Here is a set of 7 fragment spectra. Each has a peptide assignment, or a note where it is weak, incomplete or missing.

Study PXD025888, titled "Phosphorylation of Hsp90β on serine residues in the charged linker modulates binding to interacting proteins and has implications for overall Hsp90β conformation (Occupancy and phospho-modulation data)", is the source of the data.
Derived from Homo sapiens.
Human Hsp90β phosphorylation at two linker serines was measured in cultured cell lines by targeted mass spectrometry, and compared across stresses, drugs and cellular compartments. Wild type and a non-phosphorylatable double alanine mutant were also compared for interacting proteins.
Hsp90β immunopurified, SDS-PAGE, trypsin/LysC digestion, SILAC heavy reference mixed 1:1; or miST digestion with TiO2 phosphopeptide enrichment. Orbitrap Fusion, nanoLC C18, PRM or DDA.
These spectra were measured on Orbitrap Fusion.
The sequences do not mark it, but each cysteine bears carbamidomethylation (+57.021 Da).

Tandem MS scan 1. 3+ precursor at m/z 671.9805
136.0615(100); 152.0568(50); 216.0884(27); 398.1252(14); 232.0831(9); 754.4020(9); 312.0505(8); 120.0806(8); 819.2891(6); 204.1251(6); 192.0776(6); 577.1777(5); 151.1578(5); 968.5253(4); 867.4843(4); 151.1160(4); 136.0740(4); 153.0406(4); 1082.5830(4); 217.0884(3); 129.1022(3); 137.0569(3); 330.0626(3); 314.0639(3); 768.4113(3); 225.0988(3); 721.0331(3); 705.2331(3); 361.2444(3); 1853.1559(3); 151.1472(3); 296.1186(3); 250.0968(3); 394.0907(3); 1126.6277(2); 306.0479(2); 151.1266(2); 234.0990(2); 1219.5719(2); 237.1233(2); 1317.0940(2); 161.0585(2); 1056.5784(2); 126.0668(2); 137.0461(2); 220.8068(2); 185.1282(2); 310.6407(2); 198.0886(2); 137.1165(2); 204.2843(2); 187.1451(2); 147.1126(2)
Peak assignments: nothing assigned
ID: unidentified

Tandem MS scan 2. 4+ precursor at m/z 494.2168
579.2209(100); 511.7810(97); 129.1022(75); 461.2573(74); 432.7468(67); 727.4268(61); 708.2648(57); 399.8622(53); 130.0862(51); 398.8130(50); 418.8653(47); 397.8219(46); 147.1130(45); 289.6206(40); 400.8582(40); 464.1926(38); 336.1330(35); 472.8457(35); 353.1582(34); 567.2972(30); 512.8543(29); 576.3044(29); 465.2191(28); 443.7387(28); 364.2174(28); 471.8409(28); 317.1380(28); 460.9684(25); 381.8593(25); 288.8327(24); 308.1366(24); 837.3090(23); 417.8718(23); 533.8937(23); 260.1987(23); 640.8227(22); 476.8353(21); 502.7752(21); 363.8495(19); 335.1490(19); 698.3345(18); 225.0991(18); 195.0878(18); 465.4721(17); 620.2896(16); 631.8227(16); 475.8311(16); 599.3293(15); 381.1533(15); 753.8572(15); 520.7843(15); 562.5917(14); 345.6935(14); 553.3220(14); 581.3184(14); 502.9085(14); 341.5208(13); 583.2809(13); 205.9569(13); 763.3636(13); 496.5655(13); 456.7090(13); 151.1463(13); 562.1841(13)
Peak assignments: y1 +K at 147.11, y2 +I at 260.20, b3 +QSH at 353.16, y1-H2O at 129.10, y1-NH3 at 130.09, y7-H3PO4 at 727.43, y7-H3PO4²⁺ at 364.22, y8-H3PO4²⁺ at 432.75, y9-H3PO4²⁺ at 461.26, y10-H3PO4²⁺ at 511.78, y11-H3PO4²⁺ at 576.30, y12-H3PO4²⁺ at 640.82, y13-H3PO4²⁺ at 698.33, b3-H2O at 335.15, b3-NH3 at 336.13, b4-NH3 at 464.19, b5-NH3 at 579.22, b5-H2O²⁺ at 289.62, b6-NH3 at 708.26, b7-NH3 at 837.31, GH internal at 195.09, SH internal at 225.10, HQD internal at 381.15
ID: QSHQDEETGHGQRGS(ph)IK [0.99]
Molecular formula: C75H121N28O33P; Error: -0.4 ppm; Bonds covered: 3 of 16; Order not shown by the fragments: Q1-H3, Q4-S15

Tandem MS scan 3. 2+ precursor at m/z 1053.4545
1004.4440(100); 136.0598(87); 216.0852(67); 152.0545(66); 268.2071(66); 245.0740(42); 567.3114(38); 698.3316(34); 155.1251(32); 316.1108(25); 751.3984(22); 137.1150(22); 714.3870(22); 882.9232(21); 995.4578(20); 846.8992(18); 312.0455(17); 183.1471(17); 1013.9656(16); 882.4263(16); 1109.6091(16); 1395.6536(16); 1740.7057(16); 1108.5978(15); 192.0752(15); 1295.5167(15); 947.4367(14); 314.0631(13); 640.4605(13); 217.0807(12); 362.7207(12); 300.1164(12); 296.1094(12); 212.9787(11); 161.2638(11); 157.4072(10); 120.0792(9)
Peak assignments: nothing assigned
ID: no confident match

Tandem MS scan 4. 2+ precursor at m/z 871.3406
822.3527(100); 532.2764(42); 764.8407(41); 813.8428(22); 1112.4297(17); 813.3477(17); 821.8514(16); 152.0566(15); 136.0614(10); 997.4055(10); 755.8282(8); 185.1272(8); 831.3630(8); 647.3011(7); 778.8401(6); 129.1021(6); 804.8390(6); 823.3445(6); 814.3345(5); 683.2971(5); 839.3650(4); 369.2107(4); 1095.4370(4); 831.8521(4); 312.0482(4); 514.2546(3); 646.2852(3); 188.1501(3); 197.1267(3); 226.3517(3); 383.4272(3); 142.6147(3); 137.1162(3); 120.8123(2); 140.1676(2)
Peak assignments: y1 +R(+10) at 185.13, y3 +PS at 369.21, y4 +Y at 532.28, y5 +D at 647.30, y8 +S(ph)R(+10)D at 1095.44, y12-H3PO4²⁺ at 683.30, y13-H3PO4²⁺ at 764.84, b9-H3PO4 at 997.41, b10-H3PO4 at 1112.43, p-H3PO4²⁺ at 822.35
ID: DYGHSSS(ph)R(+10)DDYPSR(+10) [0.60] / DYGHS(ph)SSR(+10)DDYPSR(+10) [0.20] / DYGHSS(ph)SR(+10)DDYPSR(+10) [0.15]

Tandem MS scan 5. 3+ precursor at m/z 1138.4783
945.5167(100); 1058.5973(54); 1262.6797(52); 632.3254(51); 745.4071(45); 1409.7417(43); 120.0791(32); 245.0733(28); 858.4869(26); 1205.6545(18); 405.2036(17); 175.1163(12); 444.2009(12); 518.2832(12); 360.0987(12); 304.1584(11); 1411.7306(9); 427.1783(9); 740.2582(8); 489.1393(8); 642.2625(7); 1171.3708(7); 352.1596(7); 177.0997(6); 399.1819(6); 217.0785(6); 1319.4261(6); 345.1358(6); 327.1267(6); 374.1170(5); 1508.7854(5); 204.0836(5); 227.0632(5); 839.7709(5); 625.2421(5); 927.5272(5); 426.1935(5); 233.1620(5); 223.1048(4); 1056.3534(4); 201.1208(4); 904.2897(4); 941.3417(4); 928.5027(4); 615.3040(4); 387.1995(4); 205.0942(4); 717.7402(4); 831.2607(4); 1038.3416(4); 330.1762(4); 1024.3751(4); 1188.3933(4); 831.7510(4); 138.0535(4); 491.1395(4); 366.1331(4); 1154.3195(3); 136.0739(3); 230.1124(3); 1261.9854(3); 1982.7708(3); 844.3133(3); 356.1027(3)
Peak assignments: y1 +R at 175.12, y2 +E at 304.16, y3 +T at 405.20, y4 +L at 518.28, y5 +N at 632.33, y6 +L at 745.41, y7 +L at 858.49, y8 +S at 945.52, y9 +I at 1058.60, y10 +F at 1205.65, y11 +G at 1262.68, y12 +F at 1409.74, y13 +V at 1508.79, b2 +QT at 230.11, b3 +D at 345.14, b4 +V at 444.20, b9 at 1056.35, b10 +D at 1171.37, y3-H2O at 387.20, y5-NH3 at 615.30, y8-H2O at 927.53, y8-NH3 at 928.50, b3-H2O at 327.13, b4-H2O at 426.19, b4-NH3 at 427.18, b6-H3PO4 at 642.26, b8-H3PO4 at 844.31, b9-H2O at 1038.34, b10-NH3 at 1154.32, b11-H3PO4 at 1188.39, b12-H3PO4 at 1319.43, FG-CO internal at 177.10, IS internal at 201.12, FG internal at 205.09, TD internal at 217.08, ED-H2O internal at 227.06, ED internal at 245.07, FGF internal at 352.16, EDE-H2O internal at 356.10, DED internal at 360.10, EDE internal at 374.12, DEDE internal at 489.14, DMDE internal at 491.14, Imm-F at 120.08
ID: QTDVS(ph)EDSNDDMDEDEVFGFISLLNLTER [0.60] / QTDVSEDS(ph)NDDMDEDEVFGFISLLNLTER [0.35]

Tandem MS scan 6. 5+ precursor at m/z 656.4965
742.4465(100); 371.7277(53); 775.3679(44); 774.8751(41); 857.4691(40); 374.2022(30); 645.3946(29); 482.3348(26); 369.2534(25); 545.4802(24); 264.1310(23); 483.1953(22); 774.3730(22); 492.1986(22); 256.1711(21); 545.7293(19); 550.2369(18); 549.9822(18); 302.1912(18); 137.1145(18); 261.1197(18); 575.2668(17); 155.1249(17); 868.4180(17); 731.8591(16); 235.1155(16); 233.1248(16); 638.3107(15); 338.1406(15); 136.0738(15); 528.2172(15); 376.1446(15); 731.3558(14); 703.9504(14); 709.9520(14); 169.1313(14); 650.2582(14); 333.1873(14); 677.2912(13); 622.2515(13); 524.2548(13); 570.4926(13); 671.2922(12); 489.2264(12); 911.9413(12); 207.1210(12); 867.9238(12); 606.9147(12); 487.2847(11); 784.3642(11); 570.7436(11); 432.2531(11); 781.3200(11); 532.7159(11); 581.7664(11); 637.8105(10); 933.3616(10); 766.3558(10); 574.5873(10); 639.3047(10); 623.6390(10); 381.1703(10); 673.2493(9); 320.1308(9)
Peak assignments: nothing assigned
ID: no reliable match

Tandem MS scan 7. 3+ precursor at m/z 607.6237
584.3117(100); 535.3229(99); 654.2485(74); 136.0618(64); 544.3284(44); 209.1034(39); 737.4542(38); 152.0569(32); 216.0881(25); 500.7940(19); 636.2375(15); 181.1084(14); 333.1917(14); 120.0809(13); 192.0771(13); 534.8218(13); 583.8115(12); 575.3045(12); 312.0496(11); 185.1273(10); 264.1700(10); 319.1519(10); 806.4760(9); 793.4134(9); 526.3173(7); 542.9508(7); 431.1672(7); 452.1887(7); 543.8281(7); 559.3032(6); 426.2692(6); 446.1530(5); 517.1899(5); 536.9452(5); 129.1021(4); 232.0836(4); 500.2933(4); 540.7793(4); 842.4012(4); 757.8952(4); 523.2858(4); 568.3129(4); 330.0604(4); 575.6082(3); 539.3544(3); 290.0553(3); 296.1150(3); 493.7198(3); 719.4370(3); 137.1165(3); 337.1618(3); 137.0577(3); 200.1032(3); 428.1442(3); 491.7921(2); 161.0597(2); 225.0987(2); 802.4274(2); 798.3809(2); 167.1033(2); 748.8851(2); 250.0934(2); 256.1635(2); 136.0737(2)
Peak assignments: y1 +R(+10) at 185.13, y2 +A at 256.16, y4 +GI at 426.27, y5 +L at 539.35, y7 +PT at 737.45, y10²⁺ +PR(+10)S(ph) at 584.31, y15²⁺ at 842.40, b2 +HA at 209.10, b3 +Q at 337.16, b4 +D at 452.19, b6 +SD at 654.25, y7-H2O at 719.44, y8-H3PO4 at 806.48, y10-H3PO4²⁺ at 535.32, y10-H2O²⁺ at 575.30, y14-H3PO4²⁺ at 757.90, y15-H3PO4²⁺ at 793.41, b3-H2O at 319.15, b6-H2O at 636.24, b9-H3PO4²⁺ at 493.72, a2 at 181.11, AQ internal at 200.10, PR(+10) internal at 264.17, PR(+10)S(ph) internal at 431.17, QDSD internal at 446.15
ID: HAQDSDPR(+10)S(ph)PTLGIAR(+10) [0.99]
Molecular formula: C59[13C]12H118N17[15N]8O28P; Error: +0.6 ppm; Bonds covered: 10 of 15; Order not shown by the fragments: S5-D6, P7-S9, P10-T11, G13-I14